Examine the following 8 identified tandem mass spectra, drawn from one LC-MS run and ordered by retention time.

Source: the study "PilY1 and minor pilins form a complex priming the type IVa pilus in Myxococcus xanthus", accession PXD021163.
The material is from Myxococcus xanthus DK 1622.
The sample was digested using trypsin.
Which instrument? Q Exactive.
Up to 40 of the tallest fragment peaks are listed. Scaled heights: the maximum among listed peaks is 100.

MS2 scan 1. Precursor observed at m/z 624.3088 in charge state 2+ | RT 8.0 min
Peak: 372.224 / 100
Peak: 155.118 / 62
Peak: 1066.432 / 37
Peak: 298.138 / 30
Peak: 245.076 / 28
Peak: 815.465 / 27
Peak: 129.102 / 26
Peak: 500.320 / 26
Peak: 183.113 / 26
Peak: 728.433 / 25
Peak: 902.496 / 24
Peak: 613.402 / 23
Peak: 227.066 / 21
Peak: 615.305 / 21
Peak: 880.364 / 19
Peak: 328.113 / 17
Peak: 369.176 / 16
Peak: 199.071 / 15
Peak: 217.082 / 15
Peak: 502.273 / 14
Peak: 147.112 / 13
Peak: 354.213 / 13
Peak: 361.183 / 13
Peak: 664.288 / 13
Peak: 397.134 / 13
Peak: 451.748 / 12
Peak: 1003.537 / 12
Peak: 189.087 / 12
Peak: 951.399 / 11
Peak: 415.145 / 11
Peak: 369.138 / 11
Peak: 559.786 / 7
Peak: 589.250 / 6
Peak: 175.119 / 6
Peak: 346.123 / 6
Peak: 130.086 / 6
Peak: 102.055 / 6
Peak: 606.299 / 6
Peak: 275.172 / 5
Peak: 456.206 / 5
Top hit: EDTSSDIKPGAK
How sure: near certain, 99%
Interpreted peaks:
Peak: 372.224 / 100 y4
Peak: 155.118 / 62 n/a
Peak: 1066.432 / 37 n/a
Peak: 298.138 / 30 n/a
Peak: 245.076 / 28 b2
Peak: 815.465 / 27 y8
Peak: 129.102 / 26 y1-H2O
Peak: 500.320 / 26 y5
Peak: 183.113 / 26 n/a
Peak: 728.433 / 25 y7
Peak: 902.496 / 24 y9
Peak: 613.402 / 23 y6
Peak: 227.066 / 21 b2-H2O
Peak: 615.305 / 21 precursor-H2O 2+
Peak: 880.364 / 19 n/a
Peak: 328.113 / 17 b3-H2O
Peak: 369.176 / 16 n/a
Peak: 199.071 / 15 n/a
Peak: 217.082 / 15 a2
Peak: 502.273 / 14 y10 2+
Peak: 147.112 / 13 y1
Peak: 354.213 / 13 y4-H2O
Peak: 361.183 / 13 n/a
Peak: 664.288 / 13 n/a
Peak: 397.134 / 13 n/a
Peak: 451.748 / 12 y9 2+
Peak: 1003.537 / 12 y10
Peak: 189.087 / 12 internal TS
Peak: 951.399 / 11 n/a
Peak: 415.145 / 11 b4-H2O
Peak: 369.138 / 11 n/a
Peak: 559.786 / 7 y11 2+
Peak: 589.250 / 6 n/a
Peak: 175.119 / 6 n/a
Peak: 346.123 / 6 b3
Peak: 130.086 / 6 y1-NH3
Peak: 102.055 / 6 a1
Peak: 606.299 / 6 n/a
Peak: 275.172 / 5 y3
Peak: 456.206 / 5 n/a

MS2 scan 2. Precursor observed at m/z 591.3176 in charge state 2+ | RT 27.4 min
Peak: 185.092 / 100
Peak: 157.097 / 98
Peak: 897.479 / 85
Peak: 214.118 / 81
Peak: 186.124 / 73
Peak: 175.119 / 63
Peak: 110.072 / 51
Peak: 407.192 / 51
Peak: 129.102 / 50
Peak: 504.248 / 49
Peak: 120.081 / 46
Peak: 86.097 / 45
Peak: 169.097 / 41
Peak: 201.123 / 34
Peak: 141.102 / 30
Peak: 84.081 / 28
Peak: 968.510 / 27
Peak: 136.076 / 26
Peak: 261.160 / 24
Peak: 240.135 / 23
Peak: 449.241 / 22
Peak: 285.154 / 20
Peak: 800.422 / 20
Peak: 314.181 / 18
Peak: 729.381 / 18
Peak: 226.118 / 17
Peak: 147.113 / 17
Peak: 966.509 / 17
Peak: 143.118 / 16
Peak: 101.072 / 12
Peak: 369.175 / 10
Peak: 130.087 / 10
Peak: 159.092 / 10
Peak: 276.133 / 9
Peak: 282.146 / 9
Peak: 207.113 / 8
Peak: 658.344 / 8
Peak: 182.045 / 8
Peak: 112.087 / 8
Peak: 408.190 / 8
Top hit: NVAPAASAEVPR
How sure: near certain, 99%
Interpreted peaks:
Peak: 185.092 / 100 n/a
Peak: 157.097 / 98 n/a
Peak: 897.479 / 85 y9
Peak: 214.118 / 81 b2
Peak: 186.124 / 73 a2
Peak: 175.119 / 63 y1
Peak: 110.072 / 51 n/a
Peak: 407.192 / 51 n/a
Peak: 129.102 / 50 n/a
Peak: 504.248 / 49 n/a
Peak: 120.081 / 46 n/a
Peak: 86.097 / 45 n/a
Peak: 169.097 / 41 n/a
Peak: 201.123 / 34 n/a
Peak: 141.102 / 30 n/a
Peak: 84.081 / 28 n/a
Peak: 968.510 / 27 y10
Peak: 136.076 / 26 n/a
Peak: 261.160 / 24 n/a
Peak: 240.135 / 23 internal APA
Peak: 449.241 / 22 y9 2+
Peak: 285.154 / 20 b3
Peak: 800.422 / 20 y8
Peak: 314.181 / 18 n/a
Peak: 729.381 / 18 y7
Peak: 226.118 / 17 n/a
Peak: 147.113 / 17 n/a
Peak: 966.509 / 17 n/a
Peak: 143.118 / 16 n/a
Peak: 101.072 / 12 n/a
Peak: 369.175 / 10 n/a
Peak: 130.087 / 10 n/a
Peak: 159.092 / 10 n/a
Peak: 276.133 / 9 n/a
Peak: 282.146 / 9 n/a
Peak: 207.113 / 8 n/a
Peak: 658.344 / 8 y6
Peak: 182.045 / 8 n/a
Peak: 112.087 / 8 imm(R-NH3)
Peak: 408.190 / 8 n/a

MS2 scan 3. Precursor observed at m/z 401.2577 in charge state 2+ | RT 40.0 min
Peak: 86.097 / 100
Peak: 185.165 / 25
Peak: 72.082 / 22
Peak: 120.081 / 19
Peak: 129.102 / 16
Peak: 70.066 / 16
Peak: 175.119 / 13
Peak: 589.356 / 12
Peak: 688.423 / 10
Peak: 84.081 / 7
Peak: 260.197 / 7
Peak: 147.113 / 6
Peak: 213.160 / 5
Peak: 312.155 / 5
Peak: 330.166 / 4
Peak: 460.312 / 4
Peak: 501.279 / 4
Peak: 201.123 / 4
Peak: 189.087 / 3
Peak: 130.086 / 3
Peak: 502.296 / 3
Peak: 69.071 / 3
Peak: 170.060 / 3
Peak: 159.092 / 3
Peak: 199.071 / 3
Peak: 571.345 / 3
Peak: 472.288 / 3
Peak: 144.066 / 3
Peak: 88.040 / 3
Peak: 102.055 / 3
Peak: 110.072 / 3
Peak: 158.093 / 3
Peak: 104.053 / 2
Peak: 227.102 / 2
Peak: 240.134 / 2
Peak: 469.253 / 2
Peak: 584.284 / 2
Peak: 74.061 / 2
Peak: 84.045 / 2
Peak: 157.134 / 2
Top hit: IVESLLK
How sure: near certain, 99%
Interpreted peaks:
Peak: 86.097 / 100 imm(L/I)
Peak: 185.165 / 25 a2
Peak: 72.082 / 22 imm(V)
Peak: 120.081 / 19 n/a
Peak: 129.102 / 16 y1-H2O
Peak: 70.066 / 16 n/a
Peak: 175.119 / 13 n/a
Peak: 589.356 / 12 y5
Peak: 688.423 / 10 y6
Peak: 84.081 / 7 imm(K-NH3)
Peak: 260.197 / 7 y2
Peak: 147.113 / 6 y1
Peak: 213.160 / 5 b2
Peak: 312.155 / 5 internal ESL-H2O
Peak: 330.166 / 4 internal ESL
Peak: 460.312 / 4 y4
Peak: 501.279 / 4 n/a
Peak: 201.123 / 4 internal SL
Peak: 189.087 / 3 n/a
Peak: 130.086 / 3 y1-NH3
Peak: 502.296 / 3 n/a
Peak: 69.071 / 3 n/a
Peak: 170.060 / 3 n/a
Peak: 159.092 / 3 n/a
Peak: 199.071 / 3 n/a
Peak: 571.345 / 3 y5-H2O
Peak: 472.288 / 3 n/a
Peak: 144.066 / 3 n/a
Peak: 88.040 / 3 n/a
Peak: 102.055 / 3 imm(E)
Peak: 110.072 / 3 n/a
Peak: 158.093 / 3 n/a
Peak: 104.053 / 2 n/a
Peak: 227.102 / 2 n/a
Peak: 240.134 / 2 n/a
Peak: 469.253 / 2 n/a
Peak: 584.284 / 2 n/a
Peak: 74.061 / 2 n/a
Peak: 84.045 / 2 imm(E-H2O)
Peak: 157.134 / 2 n/a

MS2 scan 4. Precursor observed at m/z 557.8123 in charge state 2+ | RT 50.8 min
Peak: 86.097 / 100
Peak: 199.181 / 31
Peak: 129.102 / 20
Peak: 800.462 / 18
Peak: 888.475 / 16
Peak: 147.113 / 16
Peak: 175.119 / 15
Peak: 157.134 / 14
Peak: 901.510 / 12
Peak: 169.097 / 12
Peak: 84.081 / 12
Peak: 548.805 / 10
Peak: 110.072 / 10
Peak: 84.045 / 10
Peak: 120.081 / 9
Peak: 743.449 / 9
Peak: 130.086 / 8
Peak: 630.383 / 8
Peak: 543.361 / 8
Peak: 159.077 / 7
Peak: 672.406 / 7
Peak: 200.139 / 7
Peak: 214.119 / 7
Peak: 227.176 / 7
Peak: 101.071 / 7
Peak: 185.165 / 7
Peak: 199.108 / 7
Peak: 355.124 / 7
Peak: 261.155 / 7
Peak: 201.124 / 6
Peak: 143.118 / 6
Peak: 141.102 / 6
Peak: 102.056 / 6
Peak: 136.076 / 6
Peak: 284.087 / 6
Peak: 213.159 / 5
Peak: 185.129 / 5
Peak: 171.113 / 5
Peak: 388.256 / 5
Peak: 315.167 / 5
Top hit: GGVTGAEALLAR
How sure: near certain, 99%
Interpreted peaks:
Peak: 86.097 / 100 imm(L/I)
Peak: 199.181 / 31 internal LL-CO
Peak: 129.102 / 20 n/a
Peak: 800.462 / 18 y8
Peak: 888.475 / 16 n/a
Peak: 147.113 / 16 n/a
Peak: 175.119 / 15 y1
Peak: 157.134 / 14 internal AL-CO
Peak: 901.510 / 12 y9
Peak: 169.097 / 12 n/a
Peak: 84.081 / 12 n/a
Peak: 548.805 / 10 precursor-H2O 2+
Peak: 110.072 / 10 n/a
Peak: 84.045 / 10 imm(E-H2O)
Peak: 120.081 / 9 n/a
Peak: 743.449 / 9 n/a
Peak: 130.086 / 8 n/a
Peak: 630.383 / 8 n/a
Peak: 543.361 / 8 y5
Peak: 159.077 / 7 internal TG
Peak: 672.406 / 7 y6
Peak: 200.139 / 7 n/a
Peak: 214.119 / 7 b3
Peak: 227.176 / 7 internal LL
Peak: 101.071 / 7 n/a
Peak: 185.165 / 7 n/a
Peak: 199.108 / 7 n/a
Peak: 355.124 / 7 n/a
Peak: 261.155 / 7 n/a
Peak: 201.124 / 6 internal VT
Peak: 143.118 / 6 n/a
Peak: 141.102 / 6 n/a
Peak: 102.056 / 6 imm(E)
Peak: 136.076 / 6 n/a
Peak: 284.087 / 6 n/a
Peak: 213.159 / 5 n/a
Peak: 185.129 / 5 internal AL
Peak: 171.113 / 5 n/a
Peak: 388.256 / 5 n/a
Peak: 315.167 / 5 b4

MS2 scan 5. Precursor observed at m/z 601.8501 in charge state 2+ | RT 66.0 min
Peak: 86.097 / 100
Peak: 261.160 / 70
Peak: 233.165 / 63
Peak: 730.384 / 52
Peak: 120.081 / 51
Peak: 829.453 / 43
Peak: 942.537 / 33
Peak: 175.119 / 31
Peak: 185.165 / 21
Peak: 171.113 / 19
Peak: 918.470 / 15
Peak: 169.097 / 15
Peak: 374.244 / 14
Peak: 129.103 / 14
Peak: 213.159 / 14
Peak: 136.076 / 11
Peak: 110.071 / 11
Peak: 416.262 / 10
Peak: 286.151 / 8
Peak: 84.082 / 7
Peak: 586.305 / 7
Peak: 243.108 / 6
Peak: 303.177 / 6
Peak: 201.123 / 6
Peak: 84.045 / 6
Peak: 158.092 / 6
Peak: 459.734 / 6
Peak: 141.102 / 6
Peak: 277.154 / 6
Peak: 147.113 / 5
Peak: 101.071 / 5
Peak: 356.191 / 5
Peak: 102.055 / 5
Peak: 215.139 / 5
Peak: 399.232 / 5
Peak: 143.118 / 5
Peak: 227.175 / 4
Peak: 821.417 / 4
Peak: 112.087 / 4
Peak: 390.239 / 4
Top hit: LFLVEGQLGAR
How sure: near certain, 99%
Interpreted peaks:
Peak: 86.097 / 100 imm(L/I)
Peak: 261.160 / 70 b2
Peak: 233.165 / 63 a2
Peak: 730.384 / 52 y7
Peak: 120.081 / 51 imm(F)
Peak: 829.453 / 43 y8
Peak: 942.537 / 33 y9
Peak: 175.119 / 31 y1
Peak: 185.165 / 21 internal LV-CO
Peak: 171.113 / 19 internal LG
Peak: 918.470 / 15 n/a
Peak: 169.097 / 15 n/a
Peak: 374.244 / 14 b3
Peak: 129.103 / 14 n/a
Peak: 213.159 / 14 internal LV
Peak: 136.076 / 11 n/a
Peak: 110.071 / 11 n/a
Peak: 416.262 / 10 y4
Peak: 286.151 / 8 y3-NH3
Peak: 84.082 / 7 n/a
Peak: 586.305 / 7 n/a
Peak: 243.108 / 6 n/a
Peak: 303.177 / 6 y3
Peak: 201.123 / 6 n/a
Peak: 84.045 / 6 imm(E-H2O)
Peak: 158.092 / 6 y1-NH3
Peak: 459.734 / 6 n/a
Peak: 141.102 / 6 n/a
Peak: 277.154 / 6 n/a
Peak: 147.113 / 5 n/a
Peak: 101.071 / 5 imm(Q)
Peak: 356.191 / 5 internal GQLG
Peak: 102.055 / 5 imm(E)
Peak: 215.139 / 5 n/a
Peak: 399.232 / 5 y4-NH3
Peak: 143.118 / 5 internal LG-CO
Peak: 227.175 / 4 n/a
Peak: 821.417 / 4 n/a
Peak: 112.087 / 4 imm(R-NH3)
Peak: 390.239 / 4 n/a

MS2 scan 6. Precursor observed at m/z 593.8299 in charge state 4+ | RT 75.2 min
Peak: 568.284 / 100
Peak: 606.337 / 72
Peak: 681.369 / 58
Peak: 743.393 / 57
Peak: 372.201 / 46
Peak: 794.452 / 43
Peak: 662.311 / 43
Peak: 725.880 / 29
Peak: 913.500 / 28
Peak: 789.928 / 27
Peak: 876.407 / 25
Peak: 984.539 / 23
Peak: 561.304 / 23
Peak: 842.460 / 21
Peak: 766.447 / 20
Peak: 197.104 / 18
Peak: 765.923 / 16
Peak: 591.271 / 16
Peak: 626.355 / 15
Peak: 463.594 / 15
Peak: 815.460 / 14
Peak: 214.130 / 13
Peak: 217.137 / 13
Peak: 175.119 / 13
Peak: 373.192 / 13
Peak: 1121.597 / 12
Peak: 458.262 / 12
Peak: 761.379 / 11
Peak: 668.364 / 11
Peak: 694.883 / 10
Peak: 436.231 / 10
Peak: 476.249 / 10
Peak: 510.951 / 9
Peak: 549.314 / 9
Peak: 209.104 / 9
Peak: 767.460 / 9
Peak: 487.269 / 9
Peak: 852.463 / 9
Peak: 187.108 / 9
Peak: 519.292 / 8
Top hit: GRPAADILKDTLHAAVHGINFR
How sure: near certain, 99%
Interpreted peaks:
Peak: 568.284 / 100 b6
Peak: 606.337 / 72 y5
Peak: 681.369 / 58 b7
Peak: 743.393 / 57 y6
Peak: 372.201 / 46 y6 2+
Peak: 794.452 / 43 b8
Peak: 662.311 / 43 n/a
Peak: 725.880 / 29 y13 2+
Peak: 913.500 / 28 y8
Peak: 789.928 / 27 y14 2+
Peak: 876.407 / 25 n/a
Peak: 984.539 / 23 y9
Peak: 561.304 / 23 y10 2+
Peak: 842.460 / 21 y7
Peak: 766.447 / 20 n/a
Peak: 197.104 / 18 b2-NH3
Peak: 765.923 / 16 b15 2+
Peak: 591.271 / 16 n/a
Peak: 626.355 / 15 b12 2+
Peak: 463.594 / 15 b13 3+
Peak: 815.460 / 14 b16 2+
Peak: 214.130 / 13 b2
Peak: 217.137 / 13 n/a
Peak: 175.119 / 13 y1
Peak: 373.192 / 13 n/a
Peak: 1121.597 / 12 y10
Peak: 458.262 / 12 internal LKDT
Peak: 761.379 / 11 n/a
Peak: 668.364 / 11 y12 2+
Peak: 694.883 / 10 b13 2+
Peak: 436.231 / 10 y3
Peak: 476.249 / 10 n/a
Peak: 510.951 / 9 b15 3+
Peak: 549.314 / 9 y4
Peak: 209.104 / 9 internal HA
Peak: 767.460 / 9 n/a
Peak: 487.269 / 9 b14 3+
Peak: 852.463 / 9 n/a
Peak: 187.108 / 9 n/a
Peak: 519.292 / 8 b10 2+
Likely also present: MIQMTSVLDVADNSGAK (3+, m/z 593.96): b3 373.192, y5 476.249, y6 591.271, y7 662.311, y8 761.379, y9 876.407

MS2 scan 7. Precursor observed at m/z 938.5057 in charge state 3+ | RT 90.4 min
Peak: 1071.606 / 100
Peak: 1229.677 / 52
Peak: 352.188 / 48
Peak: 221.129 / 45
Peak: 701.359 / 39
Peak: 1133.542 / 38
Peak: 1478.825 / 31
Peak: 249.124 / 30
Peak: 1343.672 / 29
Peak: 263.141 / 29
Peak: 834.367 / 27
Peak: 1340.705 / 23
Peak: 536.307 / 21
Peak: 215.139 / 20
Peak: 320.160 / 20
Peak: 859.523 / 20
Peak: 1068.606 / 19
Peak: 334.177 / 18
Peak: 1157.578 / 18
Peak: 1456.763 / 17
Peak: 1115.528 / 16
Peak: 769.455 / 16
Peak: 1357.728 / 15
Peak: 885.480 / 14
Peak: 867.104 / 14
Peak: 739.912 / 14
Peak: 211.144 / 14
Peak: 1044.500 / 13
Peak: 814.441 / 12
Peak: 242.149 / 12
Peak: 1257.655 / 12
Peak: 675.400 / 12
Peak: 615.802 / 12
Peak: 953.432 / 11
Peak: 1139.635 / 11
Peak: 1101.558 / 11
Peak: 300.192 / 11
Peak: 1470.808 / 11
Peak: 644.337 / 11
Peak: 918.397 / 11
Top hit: SVIPMHYGTFPLLQGTPDALTGELKK
How sure: very likely, 90%
Interpreted peaks:
Peak: 1071.606 / 100 y10
Peak: 1229.677 / 52 y12
Peak: 352.188 / 48 n/a
Peak: 221.129 / 45 internal TF-CO
Peak: 701.359 / 39 n/a
Peak: 1133.542 / 38 b10
Peak: 1478.825 / 31 n/a
Peak: 249.124 / 30 internal TF
Peak: 1343.672 / 29 b12
Peak: 263.141 / 29 n/a
Peak: 834.367 / 27 n/a
Peak: 1340.705 / 23 y13-NH3
Peak: 536.307 / 21 y10 2+
Peak: 215.139 / 20 internal LT
Peak: 320.160 / 20 n/a
Peak: 859.523 / 20 y8
Peak: 1068.606 / 19 n/a
Peak: 334.177 / 18 n/a
Peak: 1157.578 / 18 n/a
Peak: 1456.763 / 17 b13
Peak: 1115.528 / 16 b10-H2O
Peak: 769.455 / 16 n/a
Peak: 1357.728 / 15 y13
Peak: 885.480 / 14 n/a
Peak: 867.104 / 14 n/a
Peak: 739.912 / 14 n/a
Peak: 211.144 / 14 internal IP
Peak: 1044.500 / 13 n/a
Peak: 814.441 / 12 n/a
Peak: 242.149 / 12 internal LQ
Peak: 1257.655 / 12 y23 2+
Peak: 675.400 / 12 y6
Peak: 615.802 / 12 b11 2+
Peak: 953.432 / 11 n/a
Peak: 1139.635 / 11 n/a
Peak: 1101.558 / 11 n/a
Peak: 300.192 / 11 b3
Peak: 1470.808 / 11 y14
Peak: 644.337 / 11 n/a
Peak: 918.397 / 11 n/a

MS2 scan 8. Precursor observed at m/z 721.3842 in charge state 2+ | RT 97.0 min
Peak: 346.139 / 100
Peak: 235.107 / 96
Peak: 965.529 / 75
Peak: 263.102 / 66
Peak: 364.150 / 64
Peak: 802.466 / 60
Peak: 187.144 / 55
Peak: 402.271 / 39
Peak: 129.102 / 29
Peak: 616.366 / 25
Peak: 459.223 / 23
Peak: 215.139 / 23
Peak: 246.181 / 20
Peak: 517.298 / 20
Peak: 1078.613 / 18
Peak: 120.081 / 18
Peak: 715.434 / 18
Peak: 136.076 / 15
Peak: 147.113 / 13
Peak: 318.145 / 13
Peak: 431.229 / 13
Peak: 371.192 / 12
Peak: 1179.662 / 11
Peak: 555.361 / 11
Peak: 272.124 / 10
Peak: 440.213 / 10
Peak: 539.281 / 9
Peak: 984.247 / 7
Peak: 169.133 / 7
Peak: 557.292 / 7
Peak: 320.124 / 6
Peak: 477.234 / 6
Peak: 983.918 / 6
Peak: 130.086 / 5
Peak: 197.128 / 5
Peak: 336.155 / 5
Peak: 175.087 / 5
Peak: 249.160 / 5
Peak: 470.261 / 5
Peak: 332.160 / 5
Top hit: DFTLYSVVDGVVK
How sure: near certain, 99%
Interpreted peaks:
Peak: 346.139 / 100 b3-H2O
Peak: 235.107 / 96 a2
Peak: 965.529 / 75 y9
Peak: 263.102 / 66 b2
Peak: 364.150 / 64 b3
Peak: 802.466 / 60 y8
Peak: 187.144 / 55 internal TL-CO
Peak: 402.271 / 39 y4
Peak: 129.102 / 29 y1-H2O
Peak: 616.366 / 25 y6
Peak: 459.223 / 23 b4-H2O
Peak: 215.139 / 23 internal TL
Peak: 246.181 / 20 y2
Peak: 517.298 / 20 y5
Peak: 1078.613 / 18 y10
Peak: 120.081 / 18 imm(F)
Peak: 715.434 / 18 y7
Peak: 136.076 / 15 imm(Y)
Peak: 147.113 / 13 y1
Peak: 318.145 / 13 n/a
Peak: 431.229 / 13 n/a
Peak: 371.192 / 12 internal VVDG
Peak: 1179.662 / 11 y11
Peak: 555.361 / 11 n/a
Peak: 272.124 / 10 internal VDG
Peak: 440.213 / 10 n/a
Peak: 539.281 / 9 n/a
Peak: 984.247 / 7 n/a
Peak: 169.133 / 7 n/a
Peak: 557.292 / 7 n/a
Peak: 320.124 / 6 n/a
Peak: 477.234 / 6 b4
Peak: 983.918 / 6 n/a
Peak: 130.086 / 5 y1-NH3
Peak: 197.128 / 5 internal TL-H2O
Peak: 336.155 / 5 a3
Peak: 175.087 / 5 n/a
Peak: 249.160 / 5 n/a
Peak: 470.261 / 5 n/a
Peak: 332.160 / 5 n/a